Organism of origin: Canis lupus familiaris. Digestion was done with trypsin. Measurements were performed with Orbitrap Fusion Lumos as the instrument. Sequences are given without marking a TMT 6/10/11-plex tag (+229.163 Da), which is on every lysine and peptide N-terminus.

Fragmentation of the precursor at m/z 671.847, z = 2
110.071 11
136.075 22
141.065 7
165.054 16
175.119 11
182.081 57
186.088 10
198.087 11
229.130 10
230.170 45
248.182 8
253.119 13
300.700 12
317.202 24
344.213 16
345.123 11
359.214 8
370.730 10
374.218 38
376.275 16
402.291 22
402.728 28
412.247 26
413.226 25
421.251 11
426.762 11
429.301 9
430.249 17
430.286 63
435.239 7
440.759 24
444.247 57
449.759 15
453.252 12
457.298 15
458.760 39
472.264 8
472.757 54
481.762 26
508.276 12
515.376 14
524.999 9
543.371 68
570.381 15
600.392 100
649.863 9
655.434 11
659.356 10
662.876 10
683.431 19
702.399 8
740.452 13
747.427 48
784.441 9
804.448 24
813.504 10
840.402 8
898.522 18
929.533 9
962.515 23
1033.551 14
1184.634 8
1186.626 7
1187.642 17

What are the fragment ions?
y1+	182.08
y2+	253.12
b1+	317.20
b2+	430.29
b3+	543.37
b4+	600.39
b5+	747.43
b6+	804.45
b8+	962.52
b9+	1033.55
b5-CH4SO+	683.43
b6-CH4SO+	740.45
b8-CH4SO+	898.52
a2+	402.29
a3+	515.38
int(GAG)	186.09
imm(Y)	136.08
tag ion	230.17

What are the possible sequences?
SIIGM(ox)GTGAGAY
Assignment confidence: confident, 99%
Competing matches: n/a

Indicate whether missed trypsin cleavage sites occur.
It has none.

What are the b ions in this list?
b1, b2, b3, b4, b5, b6, b8 and b9.